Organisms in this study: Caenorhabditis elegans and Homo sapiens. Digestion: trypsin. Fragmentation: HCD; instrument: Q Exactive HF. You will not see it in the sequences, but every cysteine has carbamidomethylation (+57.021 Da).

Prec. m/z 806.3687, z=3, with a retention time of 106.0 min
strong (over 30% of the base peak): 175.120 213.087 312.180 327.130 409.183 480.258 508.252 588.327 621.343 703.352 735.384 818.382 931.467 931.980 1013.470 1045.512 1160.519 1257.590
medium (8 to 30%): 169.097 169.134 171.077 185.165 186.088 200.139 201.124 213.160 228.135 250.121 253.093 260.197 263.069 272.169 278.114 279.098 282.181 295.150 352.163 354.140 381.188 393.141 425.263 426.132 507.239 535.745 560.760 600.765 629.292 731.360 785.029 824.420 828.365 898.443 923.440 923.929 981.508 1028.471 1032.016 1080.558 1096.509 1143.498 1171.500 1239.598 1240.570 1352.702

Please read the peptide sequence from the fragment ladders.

Since the precursor at m/z 806.3687 has charge 3+, its neutral mass is 2416.084 Da.

Beginning at water plus a proton (19.018), read the y ions from the C-terminus:
y1 175.120: +156.102 = R
y2 312.180: +137.060 = H
y3 425.263: +113.083 = L/I
y4 588.327: +163.064 = Y
y5 703.352: +115.025 = D
y6 818.382: +115.030 = D
y7 931.467: +113.085 = L/I
y8 1045.512: +114.045 = N
y10 1257.590: +212.078 = a gap (could be D + P, in either order)
Delta (MH+ - last y): 1159.50 = unidentified residues

b ions in order from the N-terminus, measured from a proton (1.007):
b 409.183: +408.176 = unidentified residues
b 508.252: +99.069 = V
b 621.343: +113.091 = L/I
b 735.384: +114.041 = N
b 898.443: +163.059 = Y
b 1013.470: +115.027 = D
b 1160.519: +147.049 = M(+15.99)

Result: <gap 408.176>VLNYDM[+15.9949]<gap 212.078>NLDDYLHR, incomplete where a mass is shown. L is written for L/I.

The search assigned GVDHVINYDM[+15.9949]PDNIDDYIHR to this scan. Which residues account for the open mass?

408.176 = GVDH (calculated 408.176)
212.078 = PD (calculated 212.080)
The whole peptide comes to 2416.075 Da, against 2416.084 measured.

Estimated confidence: 0.99
Annotation:
y1 175.120
VI-28 internal 185.165
IN-28 internal 200.139
PD internal 213.087
VI internal 213.160
IN internal 228.135
NY-28 internal 250.121
DH internal 253.093
DM[+15.9949] internal 263.069
NY internal 278.114
YD internal 279.098
y2-17 295.150
y2 312.180
PDN internal 327.130
VDH internal 352.163
a4 381.188
NYD internal 393.141
b4 409.183
y3 425.263
YDM[+15.9949] internal 426.132
a5 480.258
b9(2+) 507.239
b5 508.252
y4 588.327
b6 621.343
b11(2+) 629.292
y5 703.352
b7 735.384
y6 818.382
b8 898.443
y7 931.467
b9 1013.470
y8-17 1028.471
y8 1045.512
b10-64 1096.509
b10 1160.519
y10-17 1240.570
y10 1257.590